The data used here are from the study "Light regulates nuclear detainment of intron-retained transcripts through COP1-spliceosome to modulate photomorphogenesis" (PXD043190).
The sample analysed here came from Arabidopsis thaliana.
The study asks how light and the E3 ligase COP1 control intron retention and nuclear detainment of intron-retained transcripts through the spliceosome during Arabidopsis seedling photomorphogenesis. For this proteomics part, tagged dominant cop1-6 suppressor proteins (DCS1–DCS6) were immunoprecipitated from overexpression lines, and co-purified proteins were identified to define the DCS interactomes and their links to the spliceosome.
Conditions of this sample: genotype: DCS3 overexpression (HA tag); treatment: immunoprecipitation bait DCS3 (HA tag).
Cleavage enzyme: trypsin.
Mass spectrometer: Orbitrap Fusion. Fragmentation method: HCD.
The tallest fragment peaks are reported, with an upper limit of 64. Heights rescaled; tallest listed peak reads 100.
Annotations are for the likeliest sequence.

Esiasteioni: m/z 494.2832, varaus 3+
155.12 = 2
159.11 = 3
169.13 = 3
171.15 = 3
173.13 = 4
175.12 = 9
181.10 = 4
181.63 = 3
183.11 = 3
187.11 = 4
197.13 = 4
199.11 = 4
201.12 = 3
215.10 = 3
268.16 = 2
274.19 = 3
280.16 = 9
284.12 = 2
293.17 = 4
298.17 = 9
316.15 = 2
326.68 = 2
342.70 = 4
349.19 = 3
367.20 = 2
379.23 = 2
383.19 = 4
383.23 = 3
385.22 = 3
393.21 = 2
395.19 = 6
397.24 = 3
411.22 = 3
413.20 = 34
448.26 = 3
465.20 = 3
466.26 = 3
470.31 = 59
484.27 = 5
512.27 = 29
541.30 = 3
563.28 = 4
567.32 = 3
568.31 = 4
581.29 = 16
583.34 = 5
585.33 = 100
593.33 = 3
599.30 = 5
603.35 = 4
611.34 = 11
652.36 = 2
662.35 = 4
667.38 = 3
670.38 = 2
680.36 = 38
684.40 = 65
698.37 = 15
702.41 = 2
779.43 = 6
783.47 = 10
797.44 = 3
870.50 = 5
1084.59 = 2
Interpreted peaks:
- int(T[-18.0106]V-CO), 155.12
- int(VS-CO), 159.11
- a2, 169.13
- int(TV-CO), 173.13
- y1, 175.12
- int(PT-H2O), 181.10
- int(T[-18.0106]V), 183.11
- int(VS), 187.11
- b2, 197.13
- int(PT), 199.11
- int(TV), 201.12
- int(VD), 215.10
- y2, 274.19
- b3-H2O, 280.16
- y5^2, 293.17
- b3, 298.17
- int(TVD), 316.15
- y6^2, 342.70
- b4-H2O, 379.23
- y7-H2O^2, 383.23
- b4, 397.24
- int(VDLT[-18.0106]), 411.22
- int(PTVD), 413.20
- y4, 470.31
- a5, 484.27
- b5, 512.27
- y5-H2O, 567.32
- y5-NH3, 568.31
- a6, 583.34
- y5, 585.33
- b6-H2O, 593.33
- int(PTVDVS), 599.30
- b6, 611.34
- y6-NH3, 667.38
- a7, 670.38
- b7-H2O, 680.36
- y6, 684.40
- b7, 698.37
- b8-H2O, 779.43
- y7, 783.47
- b8, 797.44
- y8, 870.50
- y10, 1084.59
Assignment: VPTVDVSVVDLT[-18.0106]VR
Confidence in the match: good
Modifications: dehydration on T12
Formula: C66H113N17O21
Monoisotopic mass: 1479.8297 Da
Explained intensity: 87%
Bonds covered: 11 of 13
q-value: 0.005